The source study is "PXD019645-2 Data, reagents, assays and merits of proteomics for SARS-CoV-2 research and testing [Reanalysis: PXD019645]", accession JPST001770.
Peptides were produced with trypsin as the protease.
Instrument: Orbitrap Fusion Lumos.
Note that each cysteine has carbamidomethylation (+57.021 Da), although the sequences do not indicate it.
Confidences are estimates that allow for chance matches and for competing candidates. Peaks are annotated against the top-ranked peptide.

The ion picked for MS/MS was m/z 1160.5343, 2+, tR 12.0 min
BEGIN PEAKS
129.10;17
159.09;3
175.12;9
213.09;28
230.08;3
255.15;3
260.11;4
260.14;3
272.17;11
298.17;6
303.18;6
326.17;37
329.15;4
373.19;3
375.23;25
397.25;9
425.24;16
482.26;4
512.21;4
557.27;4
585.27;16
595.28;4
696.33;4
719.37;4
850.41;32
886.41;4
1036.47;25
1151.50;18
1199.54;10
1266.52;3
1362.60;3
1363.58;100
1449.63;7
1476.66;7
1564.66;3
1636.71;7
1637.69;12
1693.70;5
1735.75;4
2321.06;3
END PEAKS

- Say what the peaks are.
  - y13, 1363.58
- int PDI, 326.17
- y8, 850.41
- int PD, 213.09
- y3, 375.23
- y10, 1036.47
- y11, 1151.50
- int PDIV, 425.24
- int PDIVC, 585.27
- y1, 175.12
- y14, 1476.66
- y16, 1735.75
- int VC, 260.11
- y7, 719.37
- int IVC, 373.19
- b2, 260.14
- y12, 1266.52

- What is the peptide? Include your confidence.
  MKPDIVCIPDDADMGTADSLR
Match confidence: secure, 99%